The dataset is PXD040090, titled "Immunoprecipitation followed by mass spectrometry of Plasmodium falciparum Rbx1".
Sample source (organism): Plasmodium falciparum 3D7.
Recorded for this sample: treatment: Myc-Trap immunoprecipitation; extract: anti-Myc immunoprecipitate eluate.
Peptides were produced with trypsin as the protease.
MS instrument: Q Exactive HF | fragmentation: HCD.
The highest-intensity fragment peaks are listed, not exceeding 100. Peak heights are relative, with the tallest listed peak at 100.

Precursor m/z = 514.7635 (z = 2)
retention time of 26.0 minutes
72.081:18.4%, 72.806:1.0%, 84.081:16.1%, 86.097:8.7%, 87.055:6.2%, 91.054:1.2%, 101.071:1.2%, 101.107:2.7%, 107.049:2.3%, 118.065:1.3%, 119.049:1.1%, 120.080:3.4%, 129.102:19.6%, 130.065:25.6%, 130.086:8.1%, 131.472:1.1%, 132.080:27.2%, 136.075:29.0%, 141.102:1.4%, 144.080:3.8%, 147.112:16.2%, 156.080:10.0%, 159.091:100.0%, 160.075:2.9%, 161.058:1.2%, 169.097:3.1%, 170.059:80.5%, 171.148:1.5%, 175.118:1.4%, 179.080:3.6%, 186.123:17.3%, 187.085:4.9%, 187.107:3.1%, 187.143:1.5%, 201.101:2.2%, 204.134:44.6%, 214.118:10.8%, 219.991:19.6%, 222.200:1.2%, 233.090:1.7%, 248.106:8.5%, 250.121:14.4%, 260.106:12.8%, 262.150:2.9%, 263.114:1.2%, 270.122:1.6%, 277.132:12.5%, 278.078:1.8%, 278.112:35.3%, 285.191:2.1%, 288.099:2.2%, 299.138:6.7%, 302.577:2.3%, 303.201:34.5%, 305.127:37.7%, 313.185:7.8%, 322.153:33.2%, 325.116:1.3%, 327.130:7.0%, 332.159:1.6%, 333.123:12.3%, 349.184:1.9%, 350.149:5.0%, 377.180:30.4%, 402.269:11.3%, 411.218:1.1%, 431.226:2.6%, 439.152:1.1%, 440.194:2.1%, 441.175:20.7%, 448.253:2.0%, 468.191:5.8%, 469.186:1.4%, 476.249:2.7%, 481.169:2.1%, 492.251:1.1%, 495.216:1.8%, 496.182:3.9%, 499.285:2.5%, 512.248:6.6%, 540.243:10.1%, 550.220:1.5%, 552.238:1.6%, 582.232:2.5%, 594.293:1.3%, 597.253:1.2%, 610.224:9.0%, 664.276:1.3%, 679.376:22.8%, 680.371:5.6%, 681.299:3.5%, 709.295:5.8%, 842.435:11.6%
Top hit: WYYNVVGK
Assignment confidence: very strong, 99%
Formula: C51H69N11O12
Calculated mass: 1027.5127 Da
Bonds covered: 6 of 7
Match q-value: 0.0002
Protein match: acetate--CoA ligase (PF3D7_0627800, C6KTB4)
Organism: Plasmodium falciparum
Precursor neutral mass: 1027.512 Da
Order not shown by the fragments: Y3-N4
What each peak is:
ion	m/z
y1	147.112
y2	204.134
y3	303.201
y4	402.269
y6	679.376
y7	842.435
b2	350.149
y1-18	129.102
y1-17	130.086
y2-18	186.123
y2-17	187.107
y3-18	285.191
y5-17	499.285
b4-17	610.224
b5-17	709.295
a2	322.153
internal NVV	313.185
internal YNV	377.180
internal YYN	441.175
internal YNVV	476.249
internal YYNV	540.243
imm(V)	72.081
imm(K-17)	84.081
imm(N)	87.055
imm(K)	101.107
imm(Y)	136.075
imm(W)	159.091